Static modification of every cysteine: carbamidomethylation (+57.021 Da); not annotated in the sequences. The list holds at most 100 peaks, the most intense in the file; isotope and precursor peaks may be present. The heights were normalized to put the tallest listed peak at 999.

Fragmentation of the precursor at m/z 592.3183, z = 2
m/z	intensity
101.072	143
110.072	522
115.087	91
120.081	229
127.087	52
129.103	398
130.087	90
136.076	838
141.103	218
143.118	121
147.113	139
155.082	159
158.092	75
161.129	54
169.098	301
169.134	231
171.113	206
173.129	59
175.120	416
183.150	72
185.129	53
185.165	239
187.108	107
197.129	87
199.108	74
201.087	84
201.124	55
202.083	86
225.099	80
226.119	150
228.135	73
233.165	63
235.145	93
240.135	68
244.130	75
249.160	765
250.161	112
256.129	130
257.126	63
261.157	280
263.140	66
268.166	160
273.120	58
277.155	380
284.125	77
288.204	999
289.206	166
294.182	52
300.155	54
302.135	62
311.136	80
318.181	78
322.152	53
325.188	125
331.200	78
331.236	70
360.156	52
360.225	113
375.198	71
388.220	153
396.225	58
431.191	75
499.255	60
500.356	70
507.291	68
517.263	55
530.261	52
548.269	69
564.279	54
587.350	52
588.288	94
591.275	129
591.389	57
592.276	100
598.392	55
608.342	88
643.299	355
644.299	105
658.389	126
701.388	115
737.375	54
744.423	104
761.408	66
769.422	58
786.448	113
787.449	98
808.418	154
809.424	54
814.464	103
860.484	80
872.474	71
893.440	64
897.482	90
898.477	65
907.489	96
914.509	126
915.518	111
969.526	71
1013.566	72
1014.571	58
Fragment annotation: y1 +K 147.113, y2 +N 261.157, y3 +V 360.225, y4 +F 507.291, y5 +T 608.342, y6 +E 737.375, y7 +A 808.418, y8 +V 907.489, b2 +IY 277.155, y1-H2O 129.103, y1-NH3 130.087, y2-NH3 244.130, a2 249.160, AET-H2O internal 284.125, VAE internal 300.155, AET internal 302.135, immonium F 120.081, immonium Y 136.076, a2 iso1 250.161, y7 iso1 809.424
Peptide: IYVAETFVNK 99%
Modifications: none
Mass error: -5.4 ppm
Bond coverage: 8 of 9
Organism: Neurospora crassa

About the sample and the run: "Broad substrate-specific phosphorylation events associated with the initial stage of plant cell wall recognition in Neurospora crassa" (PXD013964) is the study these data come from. The specimen is from Neurospora crassa. Experimental condition: strain: FGSC 2489; genotype: wild type; medium: Vogel's salts, pre-grown on 2% sucrose; treatment: cellobiose; dose: 0.5%; time: 2 minute. Digestion: trypsin. Analysis was carried out on Q Exactive.